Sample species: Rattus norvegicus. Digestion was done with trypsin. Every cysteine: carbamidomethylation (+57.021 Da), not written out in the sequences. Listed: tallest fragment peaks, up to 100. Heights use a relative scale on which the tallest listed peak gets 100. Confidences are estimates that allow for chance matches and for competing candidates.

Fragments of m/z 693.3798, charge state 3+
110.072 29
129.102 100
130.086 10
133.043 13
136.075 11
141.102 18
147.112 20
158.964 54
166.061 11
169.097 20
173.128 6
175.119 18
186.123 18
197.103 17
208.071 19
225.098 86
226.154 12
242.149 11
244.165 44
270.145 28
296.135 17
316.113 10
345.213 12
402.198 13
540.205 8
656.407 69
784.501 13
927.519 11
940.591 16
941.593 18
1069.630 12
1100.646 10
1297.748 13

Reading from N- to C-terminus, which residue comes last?
The residue is arginine (R).

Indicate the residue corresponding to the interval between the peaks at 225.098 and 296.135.
A difference of 71.037 is observed; it matches alanine (A), residue mass 71.037.

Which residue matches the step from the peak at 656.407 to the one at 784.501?
The spacing of 128.094 matches lysine (K), whose residue mass is 128.095.

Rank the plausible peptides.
{"SHAEDLKDLEGVKPAVLTR": "secure, 99%"}

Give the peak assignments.
175.119 [y_1], 656.407 [y_6], 784.501 [y_7], 940.591 [y_9], 1069.630 [y_10], 1297.748 [y_12], 927.519 [y_17++], 225.098 [b_2], 296.135 [b_3], 540.205 [b_5], 186.123 [y_3-H2O++], 197.103 [a_2], 141.102 [internal-PA-CO], 169.097 [internal-PA], 226.154 [internal-KP], 316.113 [internal-AED], 110.072 [imm H], 941.593 [y_9 M+1]

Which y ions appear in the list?
y1, y6, y7, y9, y10, y12 and y17.

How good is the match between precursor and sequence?
Error +0.4 ppm vs. calculated m/z 693.3795.